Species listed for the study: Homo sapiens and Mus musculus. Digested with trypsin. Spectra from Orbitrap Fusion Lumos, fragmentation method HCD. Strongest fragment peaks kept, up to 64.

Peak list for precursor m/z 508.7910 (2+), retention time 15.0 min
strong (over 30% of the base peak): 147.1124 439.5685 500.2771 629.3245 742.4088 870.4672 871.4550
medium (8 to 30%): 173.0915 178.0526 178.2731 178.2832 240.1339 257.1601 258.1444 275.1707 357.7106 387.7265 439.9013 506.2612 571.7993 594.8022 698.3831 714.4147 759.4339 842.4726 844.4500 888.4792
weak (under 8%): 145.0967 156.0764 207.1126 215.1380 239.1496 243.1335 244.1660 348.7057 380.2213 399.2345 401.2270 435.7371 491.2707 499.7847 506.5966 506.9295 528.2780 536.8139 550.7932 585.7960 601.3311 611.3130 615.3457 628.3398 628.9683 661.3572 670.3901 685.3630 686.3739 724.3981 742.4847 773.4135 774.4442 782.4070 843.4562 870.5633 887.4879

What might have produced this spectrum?
LERETLQK, very strong

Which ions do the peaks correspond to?
147.1124: y1 | 215.1380: a2 | 243.1335: b2 | 257.1601: y2-H2O | 258.1444: y2-NH3 | 275.1707: y2 | 387.7265: y6++ | 399.2345: b3 | 435.7371: b7++ | 499.7847: prec-H2O++ | 500.2771: prec-NH3++ | 528.2780: b4 | 601.3311: a5 | 611.3130: b5-H2O | 629.3245: b5 | 714.4147: a6 | 724.3981: b6-H2O | 742.4088: b6 | 774.4442: y6 | 842.4726: a7 | 870.4672: b7

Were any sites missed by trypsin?
The missed-cleavage count is 1, with no cut after R3.

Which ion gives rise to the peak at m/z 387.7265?
The ion at m/z 387.7265 is y6++, corresponding to the last 6 residues (RETLQK), charge 2+.

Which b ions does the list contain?
b2, b3, b4, b5, b6 and b7.